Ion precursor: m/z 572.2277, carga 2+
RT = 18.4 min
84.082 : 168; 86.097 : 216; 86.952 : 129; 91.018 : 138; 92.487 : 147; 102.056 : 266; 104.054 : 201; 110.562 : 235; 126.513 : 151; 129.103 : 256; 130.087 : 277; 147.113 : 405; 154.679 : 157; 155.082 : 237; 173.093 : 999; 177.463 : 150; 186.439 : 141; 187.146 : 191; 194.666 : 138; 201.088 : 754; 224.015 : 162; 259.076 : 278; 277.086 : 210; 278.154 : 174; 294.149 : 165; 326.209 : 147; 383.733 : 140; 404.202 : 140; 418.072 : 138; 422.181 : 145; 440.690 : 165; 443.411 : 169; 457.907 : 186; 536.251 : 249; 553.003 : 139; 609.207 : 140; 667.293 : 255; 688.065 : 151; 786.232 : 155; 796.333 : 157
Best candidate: AEM[Oxidation]EMNQM[Oxidation]K
Estimated probability: 0.85
Runners-up: AEM[Oxidation]EM[Oxidation]NQMK, probability 0.10
The doubt is over which residue is modified.
Modified residues: oxidation on M3 and oxidation on M8
Chemical formula: C43H74N12O18S3
Calculated monoisotopic mass: 1142.4406 Da
Backbone bonds with an ion: 6 of 8
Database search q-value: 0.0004
Protein match: Carboxypeptidase A4 (CPA2, A0A671TW43)
Protein's organism: Sparus aurata
Precursor neutral mass: 1142.441 Da
Identified fragments (best match): 84.082 [immonium K-NH3], 102.056 [immonium E], 104.054 [immonium M], 129.103 [y1-H2O], 130.087 [y1-NH3], 147.113 [y1], 173.093 [a2], 201.088 [b2], 294.149 [y2], 536.251 [y4], 667.293 [y5], 796.333 [y6]

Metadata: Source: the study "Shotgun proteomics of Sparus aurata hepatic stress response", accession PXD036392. The sample analysed here came from Sparus aurata. Recorded for this sample: material: liver; trial: hypoxia; time: 48 h. The peptides result from digestion with trypsin. Source instrument: Q Exactive.